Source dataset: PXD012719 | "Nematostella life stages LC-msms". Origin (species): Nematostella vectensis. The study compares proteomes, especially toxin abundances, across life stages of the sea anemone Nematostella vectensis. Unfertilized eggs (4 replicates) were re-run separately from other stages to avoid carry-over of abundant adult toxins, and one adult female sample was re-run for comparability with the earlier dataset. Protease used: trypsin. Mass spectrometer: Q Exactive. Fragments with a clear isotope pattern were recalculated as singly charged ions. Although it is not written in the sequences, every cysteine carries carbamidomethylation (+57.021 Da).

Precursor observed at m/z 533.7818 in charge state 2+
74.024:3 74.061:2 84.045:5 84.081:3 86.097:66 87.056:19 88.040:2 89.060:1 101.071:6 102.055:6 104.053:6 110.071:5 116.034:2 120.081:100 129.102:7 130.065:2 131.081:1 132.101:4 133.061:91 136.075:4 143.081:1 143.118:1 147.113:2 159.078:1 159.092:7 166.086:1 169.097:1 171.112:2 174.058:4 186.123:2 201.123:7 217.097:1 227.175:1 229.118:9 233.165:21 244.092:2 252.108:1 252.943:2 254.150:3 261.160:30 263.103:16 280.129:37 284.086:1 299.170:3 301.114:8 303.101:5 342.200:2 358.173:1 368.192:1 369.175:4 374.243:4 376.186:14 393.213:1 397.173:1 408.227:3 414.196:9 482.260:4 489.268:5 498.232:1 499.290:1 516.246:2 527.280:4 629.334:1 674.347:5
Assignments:
* 133.06 = y1
* 280.13 = y2
* 393.21 = y3
* 171.11 = b2
* 299.17 = b3
* 414.20 = b4
* 527.28 = b5
* 674.35 = b6
* 116.03 = y1-NH3
* 263.10 = y2-NH3
* 376.19 = y3-NH3
* 397.17 = b4-NH3
* 143.12 = a2
* 201.12 = int DL-CO
* 229.12 = int DL
* 233.17 = int LF-CO
* 244.09 = int QD
* 261.16 = int LF
* 301.11 = int GQD
* 374.24 = int LFL
* 408.23 = int FLF
* 489.27 = int DLFL
* 84.05 = imm Q-NH3
* 86.10 = imm L/I
* 87.06 = imm N
* 88.04 = imm D
* 101.07 = imm Q
* 120.08 = imm F
Suggested sequence: LGQDLFLFN - high, 99%
Modified residues: none | Theoretical neutral mass: 1065.5495 Da | Intensity explained: 83% | Observed mass: 1065.549 Da | Specificity: one end was not made by the enzyme | Stretches of unproven order: L1-G2